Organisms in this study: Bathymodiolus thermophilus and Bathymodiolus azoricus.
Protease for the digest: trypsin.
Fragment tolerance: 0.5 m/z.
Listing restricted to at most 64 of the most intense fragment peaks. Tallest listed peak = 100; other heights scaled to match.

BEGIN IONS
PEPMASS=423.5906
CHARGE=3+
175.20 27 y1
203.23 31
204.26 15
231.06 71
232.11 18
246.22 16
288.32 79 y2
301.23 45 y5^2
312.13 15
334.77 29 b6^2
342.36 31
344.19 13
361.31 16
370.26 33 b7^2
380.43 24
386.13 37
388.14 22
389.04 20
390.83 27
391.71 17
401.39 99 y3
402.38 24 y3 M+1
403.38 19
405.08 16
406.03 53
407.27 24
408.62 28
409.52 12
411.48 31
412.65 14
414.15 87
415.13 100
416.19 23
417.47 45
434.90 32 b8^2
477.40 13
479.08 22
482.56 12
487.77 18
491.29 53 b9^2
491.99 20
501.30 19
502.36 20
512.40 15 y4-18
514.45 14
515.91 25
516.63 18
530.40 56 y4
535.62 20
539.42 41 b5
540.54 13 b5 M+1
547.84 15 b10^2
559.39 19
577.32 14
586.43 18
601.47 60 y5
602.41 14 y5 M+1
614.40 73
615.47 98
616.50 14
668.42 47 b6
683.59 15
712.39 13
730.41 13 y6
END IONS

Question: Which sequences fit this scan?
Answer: KPTVIEAELLR
How sure: 0.99